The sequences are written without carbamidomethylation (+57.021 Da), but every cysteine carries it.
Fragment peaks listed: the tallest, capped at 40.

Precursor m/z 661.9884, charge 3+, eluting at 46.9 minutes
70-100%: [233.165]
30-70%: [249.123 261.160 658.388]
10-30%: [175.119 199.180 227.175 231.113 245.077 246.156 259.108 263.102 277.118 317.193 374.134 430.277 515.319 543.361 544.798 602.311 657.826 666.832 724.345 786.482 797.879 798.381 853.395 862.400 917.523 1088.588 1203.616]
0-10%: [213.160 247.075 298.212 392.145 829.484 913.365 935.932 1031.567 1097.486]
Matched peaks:
m/z 175.119: y1
m/z 246.156: y2
m/z 317.193: y3
m/z 430.277: y4
m/z 543.361: y5
m/z 658.388: y6
m/z 786.482: y7
m/z 917.523: y8
m/z 1031.567: y9
m/z 1088.588: y10
m/z 544.798: y10²⁺
m/z 1203.616: y11
m/z 602.311: y11²⁺
m/z 666.832: y12²⁺
m/z 724.345: y13²⁺
m/z 797.879: y14²⁺
m/z 862.400: y15²⁺
m/z 935.932: y16²⁺
m/z 261.160: b2
m/z 657.826: y12-H2O²⁺
m/z 853.395: y15-H2O²⁺
m/z 233.165: a2
m/z 199.180: internal LL-CO
m/z 227.175: internal LL
m/z 245.077: internal DE
m/z 249.123: internal FE-CO
m/z 259.108: internal FE-H2O
m/z 263.102: internal FD
m/z 277.118: internal FE
m/z 298.212: internal LLA
m/z 374.134: internal EFD-H2O
m/z 392.145: internal EFD
m/z 798.381: y14²⁺+i
Candidate: IFEFDEN[Deamidated]GNMKDLLAAR, very strong
Elemental formula: C87H134N22O29S | Mass error: +1.3 ppm | Cleavages seen: 16 of 16 | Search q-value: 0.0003 | Measured neutral mass: 1982.943 Da

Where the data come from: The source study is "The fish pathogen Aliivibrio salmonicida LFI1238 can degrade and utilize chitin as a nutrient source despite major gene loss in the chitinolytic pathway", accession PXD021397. Species of origin: Aliivibrio salmonicida LFI1238. Experimental condition: strain: LFI1238; medium: minimal medium with 1% beta-chitin as sole carbon source; time: mid-exponential phase. Digested with trypsin. Mass spectrometer: Q Exactive. Fragmentation method: HCD.